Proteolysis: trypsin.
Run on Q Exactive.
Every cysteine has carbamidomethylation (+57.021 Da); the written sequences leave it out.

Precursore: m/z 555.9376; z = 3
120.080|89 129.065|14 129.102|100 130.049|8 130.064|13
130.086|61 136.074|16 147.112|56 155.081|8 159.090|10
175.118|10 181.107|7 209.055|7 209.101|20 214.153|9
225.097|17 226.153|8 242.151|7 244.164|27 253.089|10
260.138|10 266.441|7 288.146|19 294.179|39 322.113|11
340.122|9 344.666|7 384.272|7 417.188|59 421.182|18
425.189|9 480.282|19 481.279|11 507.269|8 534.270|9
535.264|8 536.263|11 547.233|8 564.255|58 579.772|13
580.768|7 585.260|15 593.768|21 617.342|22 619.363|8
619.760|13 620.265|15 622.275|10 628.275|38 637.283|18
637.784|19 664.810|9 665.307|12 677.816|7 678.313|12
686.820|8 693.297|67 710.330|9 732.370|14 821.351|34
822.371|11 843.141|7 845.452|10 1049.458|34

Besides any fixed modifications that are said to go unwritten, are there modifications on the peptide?
No, none to report.

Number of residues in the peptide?
13 residues long.

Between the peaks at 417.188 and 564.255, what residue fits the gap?
The residue mass of phenylalanine (F) is 147.068, which matches the gap of 147.067.

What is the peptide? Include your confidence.
RMEFEQLDHSVFK
Reliability: firm, 99%

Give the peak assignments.
120.08,imm(F)
129.10,y1-H2O
130.09,y1-NH3
147.11,y1
209.10,b3^2
214.15,QL-CO internal
225.10,HS internal
242.15,QL internal
288.15,b2
294.18,y2
322.11,DHS-H2O internal
340.12,DHS internal
417.19,b3
480.28,y4
536.26,a4
547.23,b4-NH3
564.26,b4
585.26,b9-NH3^2
593.77,b9^2
617.34,y5
628.28,b10-H2O^2
637.28,b10^2
637.78,b10^2+i
665.31,a5
677.82,b11-H2O^2
678.31,b11-NH3^2
686.82,b11^2
693.30,b5
732.37,y6
821.35,b6
845.45,y7
1049.46,b8

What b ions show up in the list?
b2, b3, b4, b5, b6, b8, b9, b10 and b11.